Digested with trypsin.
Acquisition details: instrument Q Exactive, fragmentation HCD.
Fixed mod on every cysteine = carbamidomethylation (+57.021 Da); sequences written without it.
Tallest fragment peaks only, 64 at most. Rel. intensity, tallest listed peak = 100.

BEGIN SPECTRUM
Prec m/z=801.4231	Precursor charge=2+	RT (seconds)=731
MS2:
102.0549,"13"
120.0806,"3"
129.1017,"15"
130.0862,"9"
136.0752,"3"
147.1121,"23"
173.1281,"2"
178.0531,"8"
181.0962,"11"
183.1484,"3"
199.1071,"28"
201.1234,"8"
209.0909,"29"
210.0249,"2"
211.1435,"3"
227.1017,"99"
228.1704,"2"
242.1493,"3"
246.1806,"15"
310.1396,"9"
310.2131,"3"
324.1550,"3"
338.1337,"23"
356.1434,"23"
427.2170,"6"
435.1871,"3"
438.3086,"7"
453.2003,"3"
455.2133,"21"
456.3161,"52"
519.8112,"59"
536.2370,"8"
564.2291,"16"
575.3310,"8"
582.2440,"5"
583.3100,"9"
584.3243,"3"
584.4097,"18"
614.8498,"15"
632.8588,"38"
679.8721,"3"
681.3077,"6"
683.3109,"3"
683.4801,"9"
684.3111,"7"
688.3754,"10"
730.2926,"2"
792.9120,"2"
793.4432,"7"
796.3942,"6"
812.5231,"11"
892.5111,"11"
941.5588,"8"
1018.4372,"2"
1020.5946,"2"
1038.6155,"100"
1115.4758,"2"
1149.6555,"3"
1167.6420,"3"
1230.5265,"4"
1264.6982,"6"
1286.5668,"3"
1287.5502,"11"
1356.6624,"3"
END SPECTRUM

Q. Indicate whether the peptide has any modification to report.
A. The answer is yes: cyclisation to pyroglutamate on the N-terminus.

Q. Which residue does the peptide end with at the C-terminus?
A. K, lysine.

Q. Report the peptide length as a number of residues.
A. It contains 14 residues.

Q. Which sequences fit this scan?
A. (pyro)-QPEPEPEEVKPIVK
Posterior probability: 0.99

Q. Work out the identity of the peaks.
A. 102.05 immonium E | 129.10 y1-H2O | 130.09 y1-NH3 | 147.11 y1 | 181.10 a2 | 183.15 internal-PI-CO | 199.11 internal-PE-CO | 209.09 b2 | 211.14 internal-PI | 227.10 internal-PE | 228.17 y2-H2O | 246.18 y2 | 310.14 a3 | 310.21 internal-PIV | 324.16 internal-PEP | 338.13 b3 | 356.14 internal-EPE | 435.19 b4 | 438.31 y4-H2O | 455.21 internal-PEEV | 456.32 y4 | 519.81 y9 2+ | 536.24 a5 | 564.23 b5 | 575.33 y10-H2O 2+ | 583.31 internal-PEEVK | 584.41 y5 | 632.86 y11 2+ | 681.31 internal-PEPEEV | 683.48 y6 | 688.38 y12-H2O 2+ | 792.91 prec-NH3 2+ | 812.52 y7 | 941.56 y8 | 1018.44 b9 | 1020.59 y9-H2O | 1038.62 y9 | 1149.66 y10-H2O | 1264.70 y11 | 1356.66 b12

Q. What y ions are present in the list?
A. y1, y2, y4, y5, y6, y7, y8, y9 and y11.

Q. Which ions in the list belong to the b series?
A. b2, b3, b4, b5, b9 and b12.